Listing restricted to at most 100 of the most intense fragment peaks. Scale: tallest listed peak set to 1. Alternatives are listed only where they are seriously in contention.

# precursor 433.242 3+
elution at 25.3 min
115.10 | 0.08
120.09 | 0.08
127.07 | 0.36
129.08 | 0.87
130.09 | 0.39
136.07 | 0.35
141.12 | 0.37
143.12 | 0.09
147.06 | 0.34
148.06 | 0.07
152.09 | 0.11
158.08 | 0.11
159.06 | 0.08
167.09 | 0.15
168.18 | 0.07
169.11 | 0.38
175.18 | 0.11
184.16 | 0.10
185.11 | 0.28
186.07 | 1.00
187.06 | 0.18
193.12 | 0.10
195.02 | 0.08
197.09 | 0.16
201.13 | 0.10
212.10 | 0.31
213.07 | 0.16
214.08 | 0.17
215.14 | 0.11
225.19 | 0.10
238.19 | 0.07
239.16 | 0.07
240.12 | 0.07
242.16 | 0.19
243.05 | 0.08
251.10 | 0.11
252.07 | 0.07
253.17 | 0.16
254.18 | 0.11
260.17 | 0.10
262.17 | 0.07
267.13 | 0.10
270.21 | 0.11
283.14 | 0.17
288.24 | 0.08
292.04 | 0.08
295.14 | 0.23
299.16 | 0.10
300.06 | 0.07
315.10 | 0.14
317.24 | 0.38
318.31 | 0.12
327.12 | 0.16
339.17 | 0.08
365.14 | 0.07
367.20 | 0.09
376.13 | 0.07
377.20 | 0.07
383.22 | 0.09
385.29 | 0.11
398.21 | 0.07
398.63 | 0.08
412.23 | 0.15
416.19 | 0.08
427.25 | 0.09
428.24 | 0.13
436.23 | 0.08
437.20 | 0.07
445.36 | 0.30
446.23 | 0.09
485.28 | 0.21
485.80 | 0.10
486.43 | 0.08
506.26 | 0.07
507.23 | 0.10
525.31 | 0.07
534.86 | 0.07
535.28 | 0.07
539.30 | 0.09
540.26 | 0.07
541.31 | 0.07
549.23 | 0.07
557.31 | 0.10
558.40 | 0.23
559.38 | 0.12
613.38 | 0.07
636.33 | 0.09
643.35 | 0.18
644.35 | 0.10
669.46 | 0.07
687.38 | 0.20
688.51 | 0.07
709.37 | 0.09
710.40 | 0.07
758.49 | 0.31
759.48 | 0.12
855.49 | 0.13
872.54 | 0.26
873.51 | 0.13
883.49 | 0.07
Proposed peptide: NVDPNAELKGLK (almost certain, 99%)
Molecular formula: C56H96N16O19
Calculated monoisotopic mass: 1296.7038 Da
Species: Chlamydomonas reinhardtii
Residues whose order the peaks leave open: N1-V2
Fragment matches: 129.08 [y1-H2O+]; 147.06 [y1+]; 186.07 [a2+]; 197.09 [b2-NH3+]; 214.08 [b2+]; 242.16 [y2-H2O+]; 260.17 [y2+]; 317.24 [y3+]; 398.21 [a4+]; 445.36 [y4+]; 446.23 [y4+ isotope]; 485.28 [y9++]; 558.40 [y5+]; 669.46 [y6-H2O+]; 687.38 [y6+]; 688.51 [y6+ isotope]; 758.49 [y7+]; 759.48 [y7+ isotope]; 872.54 [y8+]; 873.51 [y8+ isotope]

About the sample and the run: Organism of origin: Chlamydomonas reinhardtii. Sample conditions: material: cells; genotype: expressing Venus-3xFLAG-tagged chloroplast protein; treatment: anti-FLAG affinity purification; medium: TP medium, air bubbling, 150 umol photons m-2 s-1 light; extract: FLAG pull-down eluate, in-gel tryptic digest. Protease: trypsin. Instrument: Orbitrap Fusion Lumos. Fragments were measured at unit resolution, so match them within 0.5 m/z.